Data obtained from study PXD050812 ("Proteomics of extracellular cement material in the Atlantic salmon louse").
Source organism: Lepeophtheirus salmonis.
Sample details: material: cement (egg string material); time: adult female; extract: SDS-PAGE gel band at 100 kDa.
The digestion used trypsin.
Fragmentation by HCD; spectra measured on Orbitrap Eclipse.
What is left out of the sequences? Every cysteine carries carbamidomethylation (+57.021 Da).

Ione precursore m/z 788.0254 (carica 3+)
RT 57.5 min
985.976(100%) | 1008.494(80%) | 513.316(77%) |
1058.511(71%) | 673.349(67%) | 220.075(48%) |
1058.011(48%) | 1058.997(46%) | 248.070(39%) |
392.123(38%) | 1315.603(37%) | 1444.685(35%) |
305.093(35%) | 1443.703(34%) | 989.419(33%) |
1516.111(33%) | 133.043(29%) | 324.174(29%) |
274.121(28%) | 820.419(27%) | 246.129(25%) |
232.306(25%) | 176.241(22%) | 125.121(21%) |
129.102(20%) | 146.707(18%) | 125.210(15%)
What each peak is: 513.316 y5, 673.349 y6 +C, 820.419 y7 +F, 1008.494 y9 +ST, 1315.603 y11 +CF, 1443.703 y12 +K, 985.976 y17^2+, 1058.011 y19^2+ +GS, 248.070 b2 +CS, 305.093 b3 +G, 392.123 b4 +S, 133.043 a1, 220.075 a2, 1058.511 y19^2+ iso1
Interpretation: CSGSPTETVKCFSTFCPIAGR, 90%
Elemental formula: C99H156N28O33S3
Calculated mass: 2361.0552 Da
Measured neutral mass: 2361.054 Da
Order taken from the database: C1-S2, P5-V9, C11-F12, S13-T14, P17-R21